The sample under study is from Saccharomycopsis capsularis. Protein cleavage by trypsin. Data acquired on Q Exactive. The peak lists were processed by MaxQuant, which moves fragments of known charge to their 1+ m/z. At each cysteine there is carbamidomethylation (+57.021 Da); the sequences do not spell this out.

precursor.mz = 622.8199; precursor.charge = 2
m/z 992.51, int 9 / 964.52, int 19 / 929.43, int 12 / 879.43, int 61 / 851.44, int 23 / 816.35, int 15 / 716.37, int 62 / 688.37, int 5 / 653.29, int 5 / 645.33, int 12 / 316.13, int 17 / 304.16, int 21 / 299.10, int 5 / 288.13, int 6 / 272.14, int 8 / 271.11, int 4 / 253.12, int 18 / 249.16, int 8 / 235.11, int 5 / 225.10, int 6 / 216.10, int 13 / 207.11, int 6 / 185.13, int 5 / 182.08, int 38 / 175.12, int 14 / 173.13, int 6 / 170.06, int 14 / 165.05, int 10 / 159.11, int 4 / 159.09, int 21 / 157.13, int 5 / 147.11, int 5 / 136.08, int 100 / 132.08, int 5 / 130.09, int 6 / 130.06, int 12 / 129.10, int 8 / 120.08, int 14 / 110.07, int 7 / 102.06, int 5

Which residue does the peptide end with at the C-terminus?
The residue is tyrosine (Y).

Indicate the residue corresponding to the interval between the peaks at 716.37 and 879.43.
Spacing 163.06 -> tyrosine (Y), residue mass 163.06.

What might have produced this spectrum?
RDPYLAYIAY [very high, 99%]

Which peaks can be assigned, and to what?
136.08 imm Y | 157.13 int. LA-CO | 182.08 y1 | 185.13 int. LA | 235.11 y2-H2O | 253.12 y2 | 272.14 b2 | 645.33 b5 | 688.37 a6 | 716.37 b6 | 851.44 a7 | 879.43 b7 | 964.52 a8 | 992.51 b8

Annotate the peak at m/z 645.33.
m/z 645.33 is identified as b5, representing the first 5 residues (RDPYL), charge 1+.

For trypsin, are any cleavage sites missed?
Cleavage was missed after R1, for a total of 1.

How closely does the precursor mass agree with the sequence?
The mass error is +1.2 ppm, as the calculated m/z is 622.8191.

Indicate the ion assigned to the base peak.
m/z 136.08 represents imm Y, namely the immonium ion of tyrosine.